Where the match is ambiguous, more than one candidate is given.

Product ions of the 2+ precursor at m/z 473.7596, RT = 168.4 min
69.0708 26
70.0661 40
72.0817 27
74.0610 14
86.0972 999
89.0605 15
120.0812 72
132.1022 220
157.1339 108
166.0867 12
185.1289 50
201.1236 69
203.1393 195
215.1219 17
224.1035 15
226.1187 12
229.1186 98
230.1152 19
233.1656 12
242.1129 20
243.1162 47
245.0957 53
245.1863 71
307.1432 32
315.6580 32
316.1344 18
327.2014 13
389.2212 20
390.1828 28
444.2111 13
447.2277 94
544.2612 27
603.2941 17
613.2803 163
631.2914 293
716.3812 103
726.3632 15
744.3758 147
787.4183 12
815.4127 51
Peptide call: MALQ[+0.9840]LWAL
Probability: 0.75
Next best: none
What each peak is: y(1) = 132.10, y(2) = 203.14, y(3) = 389.22, b(6) = 744.38, b(7) = 815.41, y(2)-H2O = 185.13, b(6)-H2O = 726.36, a(6) = 716.38, a(7) = 787.42, imm(L/I) = 86.10

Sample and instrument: The sample comes from Homo sapiens. Sample conditions: material: glioblastoma cell line cells. How were the ions fragmented? By HCD.